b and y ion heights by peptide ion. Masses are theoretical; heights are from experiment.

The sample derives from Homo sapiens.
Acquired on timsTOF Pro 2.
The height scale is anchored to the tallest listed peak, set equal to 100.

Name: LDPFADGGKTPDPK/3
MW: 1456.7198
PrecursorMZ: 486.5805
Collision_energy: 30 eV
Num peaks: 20
244.166 100 y2
326.171 22 b3
359.193 21 y3
400.219 34 y8^2
456.245 23 y4
457.733 37 y9^2
473.239 15 b4
493.251 22 y10^2
557.293 29 y5
566.785 28 y11^2
615.312 35 y12^2
672.825 5 y13^2
685.388 18 y6
716.325 17 b7
742.409 9 y7
799.431 26 y8
914.458 15 y9
985.495 21 y10
1002.489 28 b10
1132.563 17 y11

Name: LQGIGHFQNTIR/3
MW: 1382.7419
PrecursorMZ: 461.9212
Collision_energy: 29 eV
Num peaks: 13
242.150 37 b2
288.203 46 y2
389.251 47 y3
458.243 83 y7^2
486.754 54 y8^2
503.294 37 y4
571.807 53 y10^2
605.322 27 b11^2
631.352 69 y5
753.404 19 b7
778.421 100 y6
915.480 3 y7
972.501 25 y8

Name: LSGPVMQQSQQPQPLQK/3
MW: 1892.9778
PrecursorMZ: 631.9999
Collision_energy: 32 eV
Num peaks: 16
275.171 38 y2
355.713 60 y6^2
388.255 45 y3
454.266 43 b5
485.308 84 y4
585.307 100 b6
613.367 32 y5
710.420 96 y6
713.365 32 b7
838.478 53 y7
841.424 37 b8
928.456 31 b9
966.537 10 y8
1053.569 15 y9
1056.514 31 b10
1184.573 27 b11

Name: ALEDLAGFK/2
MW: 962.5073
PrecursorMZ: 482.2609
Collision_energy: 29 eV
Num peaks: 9
314.171 17 b3
351.203 38 y3
422.240 23 y4
429.198 28 b4
535.324 39 y5
650.351 73 y6
779.393 100 y7
817.409 12 b8
892.477 20 y8

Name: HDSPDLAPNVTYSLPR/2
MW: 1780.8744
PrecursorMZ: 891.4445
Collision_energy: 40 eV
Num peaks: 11
253.093 61 b2
340.125 90 b3
385.256 43 y3
552.205 45 b5
665.289 31 b6
736.326 43 b7
833.379 100 b8
1046.490 47 b10
1046.563 55 y9
1230.684 43 y11
1442.764 44 y13

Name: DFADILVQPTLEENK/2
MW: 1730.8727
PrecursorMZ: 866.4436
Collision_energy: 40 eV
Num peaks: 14
334.140 17 b3
449.167 46 b4
519.241 38 y4
562.251 55 b5
632.325 26 y5
675.335 53 b6
733.373 28 y6
774.403 28 b7
830.425 100 y7
902.462 18 b8
958.484 11 y8
1057.552 26 y9
1170.636 48 y10
1283.721 30 y11

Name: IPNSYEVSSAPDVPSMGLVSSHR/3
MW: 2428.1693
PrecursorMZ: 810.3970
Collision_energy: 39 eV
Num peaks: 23
378.212 37 y7^2
399.210 57 y3
412.219 20 b4
535.774 100 y10^2
575.282 15 b5
585.308 28 y11^2
585.310 34 y5
691.348 37 y13^2
698.394 15 y6
704.325 18 b6
755.416 43 y7
770.383 26 y15^2
803.393 28 b7
813.899 36 y16^2
886.456 26 y8
890.425 20 b8
973.488 38 y9
977.457 11 b9
1048.495 20 b10
1053.002 19 y20^2
1070.541 29 y10
1110.024 24 y21^2
1260.574 9 b12

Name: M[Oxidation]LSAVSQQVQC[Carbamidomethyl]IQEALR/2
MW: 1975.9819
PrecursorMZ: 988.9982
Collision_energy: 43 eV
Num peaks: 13
288.203 87 y2
359.240 68 y3
419.196 89 b4
488.283 66 y4
518.264 86 b5
605.296 63 b6
616.341 91 y5
729.425 64 y6
861.413 63 b8
889.456 52 y7
1017.515 66 y8
1244.642 100 y10
1459.732 52 y12

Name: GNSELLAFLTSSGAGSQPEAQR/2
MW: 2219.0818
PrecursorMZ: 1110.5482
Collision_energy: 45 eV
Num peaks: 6
600.310 49 y5
728.369 44 y6
832.420 100 b8
945.504 51 b9
1000.481 24 y10
1087.513 47 y11

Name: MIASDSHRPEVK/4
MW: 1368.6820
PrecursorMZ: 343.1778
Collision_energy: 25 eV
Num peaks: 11
375.224 64 y3
383.222 76 y6^2
426.738 100 y7^2
472.277 38 y4
527.767 64 y9^2
563.286 89 y10^2
628.378 56 y5
765.437 98 y6
852.469 60 y7
898.420 43 b8
967.496 65 y8

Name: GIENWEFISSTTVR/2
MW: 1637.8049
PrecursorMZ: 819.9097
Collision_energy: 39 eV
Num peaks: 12
375.235 86 y3
414.198 100 b4
476.283 62 y4
563.315 41 y5
600.278 85 b5
650.347 58 y6
729.320 76 b6
763.431 83 y7
910.499 63 y8
989.473 77 b8
1039.542 67 y9
1365.632 63 b12

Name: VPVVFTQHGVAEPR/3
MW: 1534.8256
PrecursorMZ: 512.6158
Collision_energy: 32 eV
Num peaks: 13
296.197 36 b3
383.204 58 y7^2
472.251 36 y4
542.334 26 b5
568.317 28 b11^2
571.291 100 y10^2
571.320 65 y5
628.341 31 y6
670.359 15 y12^2
765.400 19 y7
893.459 23 y8
994.506 17 y9
1141.575 18 y10